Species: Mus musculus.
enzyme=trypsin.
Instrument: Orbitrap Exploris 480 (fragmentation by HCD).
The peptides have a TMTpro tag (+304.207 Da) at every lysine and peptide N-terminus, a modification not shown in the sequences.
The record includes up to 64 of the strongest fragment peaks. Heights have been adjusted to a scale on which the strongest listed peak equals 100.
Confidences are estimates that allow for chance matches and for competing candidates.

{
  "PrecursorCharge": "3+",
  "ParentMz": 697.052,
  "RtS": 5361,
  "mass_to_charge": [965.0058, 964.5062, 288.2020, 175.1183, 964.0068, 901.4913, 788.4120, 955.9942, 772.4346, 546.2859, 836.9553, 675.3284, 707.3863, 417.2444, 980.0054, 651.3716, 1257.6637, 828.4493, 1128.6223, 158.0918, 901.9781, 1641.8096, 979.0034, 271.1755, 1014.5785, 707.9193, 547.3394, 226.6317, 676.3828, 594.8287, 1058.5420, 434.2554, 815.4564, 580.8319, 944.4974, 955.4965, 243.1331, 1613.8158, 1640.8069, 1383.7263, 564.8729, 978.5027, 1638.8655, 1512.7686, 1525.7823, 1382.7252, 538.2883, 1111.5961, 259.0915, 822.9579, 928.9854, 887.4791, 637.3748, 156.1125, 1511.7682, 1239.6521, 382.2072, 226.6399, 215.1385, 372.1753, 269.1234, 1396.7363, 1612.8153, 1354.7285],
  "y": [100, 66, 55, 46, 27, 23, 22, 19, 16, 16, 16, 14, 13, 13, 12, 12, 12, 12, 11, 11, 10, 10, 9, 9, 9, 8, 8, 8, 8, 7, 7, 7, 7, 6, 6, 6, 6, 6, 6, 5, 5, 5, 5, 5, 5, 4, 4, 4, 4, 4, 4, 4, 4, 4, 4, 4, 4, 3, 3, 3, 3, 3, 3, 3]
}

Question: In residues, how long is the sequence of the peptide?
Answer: Residue count: 14.

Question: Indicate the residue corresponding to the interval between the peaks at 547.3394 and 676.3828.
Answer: The difference is 129.0434, which corresponds to glutamate (E), residue mass 129.0426.

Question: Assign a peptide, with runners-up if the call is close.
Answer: ELERENLLLEEELR (99%)

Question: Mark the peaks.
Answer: 158.0918 y1-NH3 | 175.1183 y1 | 215.1385 internal-LE-CO | 243.1331 internal-LE | 259.0915 internal-EE | 271.1755 y2-NH3 | 288.2020 y2 | 372.1753 internal-LEE | 417.2444 y3 | 434.2554 b1 | 538.2883 b6^2 | 546.2859 y4 | 547.3394 b2 | 594.8287 b7^2 | 651.3716 b8^2 | 675.3284 y5 | 676.3828 b3 | 707.3863 y11^2 | 707.9193 b9^2 | 772.4346 b10^2 | 788.4120 y6 | 815.4564 b4-NH3 | 828.4493 y13^2 | 836.9553 b11^2 | 901.4913 y7 | 944.4974 b5-NH3 | 1014.5785 y8 | 1058.5420 b6-NH3 | 1111.5961 y9-NH3 | 1128.6223 y9 | 1239.6521 y10-H2O | 1257.6637 y10 | 1396.7363 y11-NH3 | 1525.7823 y12-NH3 | 1638.8655 y13-NH3

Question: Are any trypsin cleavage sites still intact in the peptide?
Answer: 1 missed: after R4.

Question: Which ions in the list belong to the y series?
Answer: y1, y2, y3, y4, y5, y6, y7, y8, y9, y10, y11 and y13.

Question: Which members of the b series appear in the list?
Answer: b1, b2, b3, b6, b7, b8, b9, b10 and b11.